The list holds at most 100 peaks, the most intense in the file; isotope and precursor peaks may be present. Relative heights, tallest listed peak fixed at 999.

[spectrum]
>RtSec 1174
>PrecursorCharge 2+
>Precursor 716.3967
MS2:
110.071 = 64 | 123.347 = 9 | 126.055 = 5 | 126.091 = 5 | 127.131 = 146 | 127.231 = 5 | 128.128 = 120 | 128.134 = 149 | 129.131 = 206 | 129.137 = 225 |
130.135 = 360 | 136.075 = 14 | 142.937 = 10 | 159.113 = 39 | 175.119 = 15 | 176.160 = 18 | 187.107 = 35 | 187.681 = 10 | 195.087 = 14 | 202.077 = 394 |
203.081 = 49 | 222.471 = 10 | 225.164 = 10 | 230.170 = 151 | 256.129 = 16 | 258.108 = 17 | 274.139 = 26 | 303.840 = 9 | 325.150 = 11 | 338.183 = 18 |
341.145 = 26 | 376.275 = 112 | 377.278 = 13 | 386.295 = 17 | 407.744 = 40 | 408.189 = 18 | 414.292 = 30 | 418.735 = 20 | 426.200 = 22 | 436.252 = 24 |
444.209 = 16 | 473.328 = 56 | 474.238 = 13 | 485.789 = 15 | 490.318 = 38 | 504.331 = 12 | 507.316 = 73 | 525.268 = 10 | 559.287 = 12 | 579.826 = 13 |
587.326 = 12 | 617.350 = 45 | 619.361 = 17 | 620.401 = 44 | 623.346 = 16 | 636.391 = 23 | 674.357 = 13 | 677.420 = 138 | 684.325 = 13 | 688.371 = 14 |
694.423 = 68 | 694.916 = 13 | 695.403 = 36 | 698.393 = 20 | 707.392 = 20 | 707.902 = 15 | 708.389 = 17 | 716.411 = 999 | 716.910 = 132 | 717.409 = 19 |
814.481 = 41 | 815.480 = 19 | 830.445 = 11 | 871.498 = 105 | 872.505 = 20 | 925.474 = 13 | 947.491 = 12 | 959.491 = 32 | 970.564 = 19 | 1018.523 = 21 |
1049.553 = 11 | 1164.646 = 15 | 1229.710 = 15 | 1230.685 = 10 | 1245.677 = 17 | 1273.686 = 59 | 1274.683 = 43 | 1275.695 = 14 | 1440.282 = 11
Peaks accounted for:
- y1, 376.275
- y2, 507.316
- y3, 620.401
- y4, 677.420
- y5, 814.481
- y6, 871.498
- y6^2, 436.252
- y7, 970.564
- y7^2, 485.789
- y9^2, 579.826
- y10, 1245.677
- y10^2, 623.346
- b2, 187.107
- b3, 274.139
- b10, 925.474
- b3-H2O, 256.129
- b5-H2O, 444.209
- a2, 159.113
- p-H2O^2, 707.392
- immonium H, 110.071
- tag ion, 230.170
- tag reporter, 127.131
- tag reporter, 128.128
- tag reporter, 128.134
- tag reporter, 129.131
- tag reporter, 129.137
- tag reporter, 130.135
- y1+i, 377.278
- y5+i, 815.480
- y6+i, 872.505
Top candidate: SVSSTVGHGLMK[TMT6plex], very high
PTMs: a TMT 6/10/11-plex tag on K12 | Monoisotopic mass: 1430.7754 Da | Precursor error: +2.4 ppm | Share of listed intensity explained: 46% | Bonds covered: 9 of 11

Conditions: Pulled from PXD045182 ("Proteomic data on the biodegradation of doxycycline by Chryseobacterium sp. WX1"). Organism: Chryseobacterium sp. P567. Cells lysed in 8 M urea/1% SDS with sonication, BCA quantified, reduced, alkylated, digested; peptides TMT-labelled, pooled, fractionated by high-pH C18 UPLC; fractions analysed on Orbitrap Exploris 480. Sample details: strain: WX1; material: cells; time: 24 h; medium: doxycycline degradation medium. Enzyme used for proteolysis: trypsin. Mass spectrometer: Orbitrap Exploris 480. Fragmentation method: HCD.